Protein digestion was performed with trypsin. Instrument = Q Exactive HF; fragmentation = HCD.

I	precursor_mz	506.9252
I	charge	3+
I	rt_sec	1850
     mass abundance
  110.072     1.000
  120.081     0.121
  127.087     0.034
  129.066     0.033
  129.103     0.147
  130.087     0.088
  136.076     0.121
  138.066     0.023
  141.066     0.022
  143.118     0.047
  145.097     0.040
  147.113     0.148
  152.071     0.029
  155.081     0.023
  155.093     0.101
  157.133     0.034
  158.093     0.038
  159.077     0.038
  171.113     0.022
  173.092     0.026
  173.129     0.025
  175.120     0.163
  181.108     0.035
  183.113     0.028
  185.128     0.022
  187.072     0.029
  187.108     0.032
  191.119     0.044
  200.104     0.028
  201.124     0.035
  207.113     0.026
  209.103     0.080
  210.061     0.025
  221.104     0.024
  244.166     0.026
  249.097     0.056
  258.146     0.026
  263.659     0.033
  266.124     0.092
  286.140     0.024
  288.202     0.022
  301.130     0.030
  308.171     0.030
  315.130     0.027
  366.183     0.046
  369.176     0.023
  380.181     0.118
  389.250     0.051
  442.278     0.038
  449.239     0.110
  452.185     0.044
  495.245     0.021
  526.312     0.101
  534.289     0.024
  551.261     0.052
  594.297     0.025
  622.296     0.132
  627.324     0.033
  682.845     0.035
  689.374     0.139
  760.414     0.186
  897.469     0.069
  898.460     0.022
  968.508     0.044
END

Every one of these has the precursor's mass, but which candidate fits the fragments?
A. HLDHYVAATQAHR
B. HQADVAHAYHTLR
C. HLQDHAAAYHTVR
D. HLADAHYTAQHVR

Option B: HQADVAHAYHTLR.

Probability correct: 99%
Labelled peaks:
110.072 → Imm-H
136.076 → Imm-Y
143.118 → int(VA-CO)
158.093 → y1-NH3
159.077 → int(AD-CO)
171.113 → int(VA)
175.120 → y1
181.108 → int(AH-CO)
187.072 → int(AD)
200.104 → int(QA)
209.103 → int(AH)
249.097 → b2-NH3
263.659 → y4++
266.124 → b2
286.140 → int(ADV)
288.202 → y2
301.130 → int(YH)
308.171 → int(VAH)
315.130 → int(QAD)
380.181 → b7++
389.250 → y3
449.239 → y7++
452.185 → b4
526.312 → y4
534.289 → y9++
551.261 → b5
594.297 → a6
622.296 → b6
627.324 → y11++
682.845 → y12-NH3++
689.374 → y5
760.414 → y6
897.469 → y7
968.508 → y8